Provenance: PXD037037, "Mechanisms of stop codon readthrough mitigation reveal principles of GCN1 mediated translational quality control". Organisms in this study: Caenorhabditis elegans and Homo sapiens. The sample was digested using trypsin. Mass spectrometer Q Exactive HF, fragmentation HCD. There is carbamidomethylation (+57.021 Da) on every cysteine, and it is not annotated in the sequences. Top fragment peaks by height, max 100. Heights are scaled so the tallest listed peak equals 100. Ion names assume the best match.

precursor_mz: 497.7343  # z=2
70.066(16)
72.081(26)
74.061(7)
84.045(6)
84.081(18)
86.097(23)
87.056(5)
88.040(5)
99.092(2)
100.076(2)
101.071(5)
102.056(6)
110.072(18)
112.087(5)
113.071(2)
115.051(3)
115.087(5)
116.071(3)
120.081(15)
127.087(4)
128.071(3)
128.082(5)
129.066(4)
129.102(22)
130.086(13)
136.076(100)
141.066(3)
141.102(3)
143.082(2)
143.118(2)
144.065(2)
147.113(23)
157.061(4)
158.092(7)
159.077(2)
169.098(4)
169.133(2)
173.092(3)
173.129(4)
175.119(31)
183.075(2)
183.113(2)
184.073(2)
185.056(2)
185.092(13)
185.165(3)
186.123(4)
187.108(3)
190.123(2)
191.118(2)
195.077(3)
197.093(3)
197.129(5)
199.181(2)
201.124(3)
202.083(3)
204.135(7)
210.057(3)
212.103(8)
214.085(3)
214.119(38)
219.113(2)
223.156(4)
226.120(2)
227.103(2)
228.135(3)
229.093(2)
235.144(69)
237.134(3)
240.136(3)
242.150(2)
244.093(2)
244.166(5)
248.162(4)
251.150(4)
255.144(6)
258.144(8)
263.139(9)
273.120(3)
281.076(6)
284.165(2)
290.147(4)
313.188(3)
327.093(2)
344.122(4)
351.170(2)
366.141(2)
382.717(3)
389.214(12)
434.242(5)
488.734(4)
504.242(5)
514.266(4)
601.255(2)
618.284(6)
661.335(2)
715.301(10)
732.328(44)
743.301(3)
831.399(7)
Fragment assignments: immonium V (72.08) | immonium N (87.06) | immonium D (88.04) | immonium R-NH3 (112.09) | immonium Y (136.08) | y1-NH3+ (158.09) | y1+ (175.12) | int(VN-CO) (186.12) | int(VN) (214.12) | int(NN) (229.09) | a2+ (235.14) | b2+ (263.14) | y2-NH3+ (273.12) | y2+ (290.15) | int(NND) (344.12) | y3+ (389.21) | y4+ (504.24) | y5-NH3+ (601.26) | y5+ (618.28) | y6-NH3+ (715.30) | y6+ (732.33) | y7+ (831.40)
Matches: {"YVNNDVDR": "confident, 99%"}
Modifications: none | Molecular formula: C41H63N13O16 | Bond coverage: 7 of 7 | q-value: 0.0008 | Species: Caenorhabditis elegans | Residues whose order the peaks leave open: none